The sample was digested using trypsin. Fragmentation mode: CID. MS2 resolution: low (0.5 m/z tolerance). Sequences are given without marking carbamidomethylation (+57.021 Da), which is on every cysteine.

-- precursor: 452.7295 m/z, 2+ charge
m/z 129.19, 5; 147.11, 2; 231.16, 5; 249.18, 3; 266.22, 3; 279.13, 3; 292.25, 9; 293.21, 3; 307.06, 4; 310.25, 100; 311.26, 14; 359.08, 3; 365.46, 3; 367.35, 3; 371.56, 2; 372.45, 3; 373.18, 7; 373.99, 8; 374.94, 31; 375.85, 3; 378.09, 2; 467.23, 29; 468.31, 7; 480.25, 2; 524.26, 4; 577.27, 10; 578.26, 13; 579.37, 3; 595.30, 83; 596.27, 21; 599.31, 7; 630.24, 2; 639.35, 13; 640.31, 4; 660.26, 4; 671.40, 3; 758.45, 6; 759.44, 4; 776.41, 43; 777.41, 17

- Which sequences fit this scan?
  KHDVDYK
Reliability: 99%

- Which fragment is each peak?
  - y1-H2O, 129.19
- y1, 147.11
- b2-NH3, 249.18
- b2, 266.22
- y2-H2O, 292.25
- y2, 310.25
- b4, 480.25
- y4, 524.26
- b5-H2O, 577.27
- b5-NH3, 578.26
- b5-NH3 isotope, 579.37
- b5, 595.30
- b5 isotope, 596.27
- y5, 639.35
- y5 isotope, 640.31
- y6, 776.41
- y6 isotope, 777.41